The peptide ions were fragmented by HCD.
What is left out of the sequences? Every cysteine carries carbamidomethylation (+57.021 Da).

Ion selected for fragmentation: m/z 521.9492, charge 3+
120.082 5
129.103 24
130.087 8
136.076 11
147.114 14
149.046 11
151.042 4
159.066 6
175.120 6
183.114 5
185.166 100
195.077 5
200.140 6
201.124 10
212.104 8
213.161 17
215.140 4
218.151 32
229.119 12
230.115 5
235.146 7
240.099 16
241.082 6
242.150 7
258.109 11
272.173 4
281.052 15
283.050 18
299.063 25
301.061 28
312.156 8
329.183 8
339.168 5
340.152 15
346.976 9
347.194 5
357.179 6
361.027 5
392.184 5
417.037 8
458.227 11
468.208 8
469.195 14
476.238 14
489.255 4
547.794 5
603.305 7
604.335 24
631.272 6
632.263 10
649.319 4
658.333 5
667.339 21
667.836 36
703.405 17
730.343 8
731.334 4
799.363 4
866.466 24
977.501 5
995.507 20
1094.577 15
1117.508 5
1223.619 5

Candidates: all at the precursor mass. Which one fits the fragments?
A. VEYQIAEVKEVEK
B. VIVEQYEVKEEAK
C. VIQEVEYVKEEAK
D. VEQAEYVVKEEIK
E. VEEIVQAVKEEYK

Answer: C (VIQEVEYVKEEAK). A count of matched b and y ions gives 3 for A, 8 for B, 12 for C, 4 for D and 3 for E.

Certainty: 0.99
What each peak is: y1 +K at 147.114, y2 +A at 218.151, y3 +E at 347.194, y4 +E at 476.238, y5 +K at 604.335, y6 +V at 703.405, y7 +Y at 866.466, y8 +E at 995.507, y9 +V at 1094.577, y9++ at 547.794, y10 +E at 1223.619, b2 +VI at 213.161, y1-H2O at 129.103, y1-NH3 at 130.087, y2-H2O at 200.140, y2-NH3 at 201.124, y3-H2O at 329.183, y4-H2O at 458.227, y8-H2O at 977.501, y8-H2O++ at 489.255, y10-H2O++ at 603.305, y11-H2O++ at 667.339, y11-NH3++ at 667.836, a2 at 185.166, int EV at 229.119, int QE-CO at 230.115, int QE-H2O at 240.099, int IQ at 242.150, int QE at 258.109, int QEV-H2O at 339.168, int QEV at 357.179, int VEY at 392.184, immonium Y at 136.076